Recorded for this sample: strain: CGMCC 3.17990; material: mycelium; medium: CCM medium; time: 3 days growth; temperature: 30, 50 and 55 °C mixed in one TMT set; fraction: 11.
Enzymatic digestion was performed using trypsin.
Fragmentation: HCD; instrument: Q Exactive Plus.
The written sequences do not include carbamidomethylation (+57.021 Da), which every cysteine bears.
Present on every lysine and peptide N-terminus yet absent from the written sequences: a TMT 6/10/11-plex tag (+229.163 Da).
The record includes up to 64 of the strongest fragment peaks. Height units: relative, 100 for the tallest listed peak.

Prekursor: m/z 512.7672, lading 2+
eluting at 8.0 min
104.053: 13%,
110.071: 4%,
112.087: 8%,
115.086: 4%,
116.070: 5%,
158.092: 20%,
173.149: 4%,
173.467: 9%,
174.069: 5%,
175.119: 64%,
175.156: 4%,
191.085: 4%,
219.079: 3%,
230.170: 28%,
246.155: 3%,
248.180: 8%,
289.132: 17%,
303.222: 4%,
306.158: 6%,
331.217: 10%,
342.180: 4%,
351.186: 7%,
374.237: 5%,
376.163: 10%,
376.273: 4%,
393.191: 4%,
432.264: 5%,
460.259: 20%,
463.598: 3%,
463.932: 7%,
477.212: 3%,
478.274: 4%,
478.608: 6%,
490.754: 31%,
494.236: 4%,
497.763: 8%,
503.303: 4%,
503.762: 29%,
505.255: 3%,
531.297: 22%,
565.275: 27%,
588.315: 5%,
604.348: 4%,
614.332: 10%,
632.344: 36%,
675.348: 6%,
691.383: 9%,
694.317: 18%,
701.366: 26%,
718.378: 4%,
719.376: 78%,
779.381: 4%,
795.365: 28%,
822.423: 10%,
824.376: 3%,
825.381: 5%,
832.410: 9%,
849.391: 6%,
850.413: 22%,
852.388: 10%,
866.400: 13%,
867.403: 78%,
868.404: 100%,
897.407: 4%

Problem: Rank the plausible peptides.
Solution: TEATSMR (prob. 0.99)

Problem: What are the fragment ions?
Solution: 104.053 immonium M | 112.087 immonium R-NH3 | 158.092 y1-NH3 | 175.119 y1 | 191.085 int(SM-CO) | 219.079 int(SM) | 230.170 tag ion | 289.132 y2-NH3 | 303.222 a1 | 306.158 y2 | 331.217 b1 | 376.163 y3-NH3 | 393.191 y3 | 432.264 a2 | 460.259 b2 | 477.212 y4-NH3 | 494.236 y4 | 503.303 a3 | 503.762 precursor-H2O 2+ | 531.297 b3 | 565.275 y5 | 604.348 a4 | 614.332 b4-H2O | 632.344 b4 | 691.383 a5 | 694.317 y6 | 701.366 b5-H2O | 719.376 b5 | 822.423 a6 | 832.410 b6-H2O | 850.413 b6